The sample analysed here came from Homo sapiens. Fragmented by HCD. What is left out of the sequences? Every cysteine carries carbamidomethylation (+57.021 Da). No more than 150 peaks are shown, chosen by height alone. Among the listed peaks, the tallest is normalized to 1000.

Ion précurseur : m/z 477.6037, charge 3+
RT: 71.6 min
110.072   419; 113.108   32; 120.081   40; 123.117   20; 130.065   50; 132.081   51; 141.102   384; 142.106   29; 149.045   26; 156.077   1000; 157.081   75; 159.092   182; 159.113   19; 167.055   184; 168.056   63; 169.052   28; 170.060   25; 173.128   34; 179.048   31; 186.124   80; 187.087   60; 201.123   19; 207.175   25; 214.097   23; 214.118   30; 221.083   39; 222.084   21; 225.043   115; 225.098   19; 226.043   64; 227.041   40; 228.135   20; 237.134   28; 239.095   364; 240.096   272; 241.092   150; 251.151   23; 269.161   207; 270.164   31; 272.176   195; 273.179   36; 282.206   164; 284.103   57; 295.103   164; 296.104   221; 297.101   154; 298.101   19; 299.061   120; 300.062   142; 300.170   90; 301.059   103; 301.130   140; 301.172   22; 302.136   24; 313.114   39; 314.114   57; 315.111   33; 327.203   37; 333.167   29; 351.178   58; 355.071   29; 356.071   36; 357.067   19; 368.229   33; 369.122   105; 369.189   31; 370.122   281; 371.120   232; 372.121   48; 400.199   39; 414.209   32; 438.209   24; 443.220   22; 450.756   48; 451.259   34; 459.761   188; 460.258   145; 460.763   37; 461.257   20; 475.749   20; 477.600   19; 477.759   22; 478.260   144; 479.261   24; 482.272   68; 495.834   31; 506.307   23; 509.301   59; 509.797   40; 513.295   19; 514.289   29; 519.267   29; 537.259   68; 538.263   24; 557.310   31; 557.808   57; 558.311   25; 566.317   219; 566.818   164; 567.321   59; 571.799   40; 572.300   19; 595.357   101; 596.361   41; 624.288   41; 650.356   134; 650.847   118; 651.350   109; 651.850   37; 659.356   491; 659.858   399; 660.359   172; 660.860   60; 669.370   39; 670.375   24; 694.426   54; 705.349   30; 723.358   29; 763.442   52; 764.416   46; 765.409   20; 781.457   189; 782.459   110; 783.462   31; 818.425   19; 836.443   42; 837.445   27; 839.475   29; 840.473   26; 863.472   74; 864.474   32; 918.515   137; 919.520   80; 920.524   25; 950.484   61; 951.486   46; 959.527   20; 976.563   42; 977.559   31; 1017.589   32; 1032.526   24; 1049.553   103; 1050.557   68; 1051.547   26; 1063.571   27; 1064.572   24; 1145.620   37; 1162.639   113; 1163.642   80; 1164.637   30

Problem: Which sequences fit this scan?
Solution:
- IWNVHSVLNVLH: 99%

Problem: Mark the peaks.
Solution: 110.072 imm H, 156.077 y1, 157.081 y1 M+1, 159.092 imm W, 186.124 internal NV-CO, 214.118 internal NV, 225.098 internal HS, 228.135 internal LN, 237.134 internal VH, 251.151 y2-H2O, 269.161 y2, 270.164 y2 M+1, 272.176 a2, 273.179 a2 M+1, 300.170 b2, 301.130 internal WN, 301.172 b2 M+1, 302.136 internal WN M+1, 327.203 internal VLN, 351.178 internal NVH, 368.229 y3, 369.189 b6²⁺, 400.199 internal WNV, 414.209 b3, 438.209 internal NVHS, 450.756 y8-H2O²⁺, 451.259 y8-H2O²⁺ M+1, 459.761 y8²⁺, 477.600 precursor³⁺, 482.272 y4, 509.301 y9²⁺, 537.259 internal WNVH, 538.263 internal WNVH M+1, 557.310 y10-H2O²⁺, 557.808 y10-NH3²⁺, 558.311 y10-NH3²⁺ M+1, 566.317 y10²⁺, 566.818 y10²⁺ M+1, 567.321 y10²⁺ M+2, 595.357 y5, 596.361 y5 M+1, 650.356 y11-H2O²⁺, 650.847 y11-NH3²⁺, 651.350 y11-NH3²⁺ M+1, 651.850 y11-NH3²⁺ M+2, 659.356 y11²⁺, 659.858 y11²⁺ M+1, 660.359 y11²⁺ M+2, 660.860 y11²⁺ M+3, 694.426 y6, 763.442 y7-H2O, 781.457 y7, 782.459 y7 M+1, 783.462 y7 M+2, 818.425 b7-H2O, 836.443 b7, 837.445 b7 M+1, 918.515 y8, 919.520 y8 M+1, 920.524 y8 M+2, 1017.589 y9, 1063.571 b9, 1064.572 b9 M+1, 1145.620 b10-NH3, 1162.639 b10, 1163.642 b10 M+1, 1164.637 b10 M+2

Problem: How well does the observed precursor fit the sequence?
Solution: Using the theoretical m/z of 477.6016, one obtains an error of +4.4 ppm.